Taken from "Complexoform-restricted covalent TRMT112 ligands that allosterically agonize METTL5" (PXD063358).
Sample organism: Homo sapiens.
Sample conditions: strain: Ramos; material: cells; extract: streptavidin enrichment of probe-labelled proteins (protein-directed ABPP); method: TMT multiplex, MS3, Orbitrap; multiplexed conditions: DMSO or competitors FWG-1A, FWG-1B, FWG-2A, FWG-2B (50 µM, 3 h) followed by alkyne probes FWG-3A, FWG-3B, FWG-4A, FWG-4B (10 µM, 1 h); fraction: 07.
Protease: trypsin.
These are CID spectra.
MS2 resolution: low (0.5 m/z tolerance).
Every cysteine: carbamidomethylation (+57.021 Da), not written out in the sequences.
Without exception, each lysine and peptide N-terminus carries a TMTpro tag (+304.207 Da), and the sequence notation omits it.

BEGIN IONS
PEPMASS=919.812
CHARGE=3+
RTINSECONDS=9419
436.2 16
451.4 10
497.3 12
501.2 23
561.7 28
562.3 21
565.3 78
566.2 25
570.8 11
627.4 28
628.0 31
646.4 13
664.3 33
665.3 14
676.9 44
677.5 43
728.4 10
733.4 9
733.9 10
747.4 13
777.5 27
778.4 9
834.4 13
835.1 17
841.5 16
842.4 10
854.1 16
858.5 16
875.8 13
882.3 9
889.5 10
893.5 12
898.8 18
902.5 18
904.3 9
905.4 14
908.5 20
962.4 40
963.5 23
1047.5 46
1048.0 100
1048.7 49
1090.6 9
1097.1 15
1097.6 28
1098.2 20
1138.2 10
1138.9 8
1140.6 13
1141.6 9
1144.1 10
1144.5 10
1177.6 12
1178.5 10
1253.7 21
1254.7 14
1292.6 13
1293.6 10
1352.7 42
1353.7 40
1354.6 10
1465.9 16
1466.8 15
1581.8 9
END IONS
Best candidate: DILTYTELVLDSQGQLVEM(ox)NR
Conf.: very high
Modified residues: oxidation on M19; Calculated monoisotopic mass: 2756.4227 Da; Bond coverage: 14 of 20; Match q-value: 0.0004; Protein's organism: Homo sapiens; Neutral mass: 2756.414 Da; Order not fixed by the main ion series: D1-L3, Y5-E7, M19-R21
Labelled peaks: y3 = 436.2 | y4 = 565.3 | y4 iso1 = 566.2 | b3 = 646.4 | y5 = 664.3 | y5 iso1 = 665.3 | b9^2 = 676.9 | b10^2 = 733.9 | b4 = 747.4 | y6 = 777.5 | y6 iso1 = 778.4 | b12^2 = 834.4 | b13-H2O^2 = 889.5 | b13^2 = 898.8 | y7 = 905.4 | y8 = 962.4 | y8 iso1 = 963.5 | b16^2 = 1048.0 | y9 = 1090.6 | b17^2 = 1097.6 | b7 = 1140.6 | b7 iso1 = 1141.6 | y10 = 1177.6 | y10 iso1 = 1178.5 | b8 = 1253.7 | b8 iso1 = 1254.7 | y11 = 1292.6 | y11 iso1 = 1293.6 | b9 = 1352.7 | b9 iso1 = 1353.7 | b10 = 1465.9 | b10 iso1 = 1466.8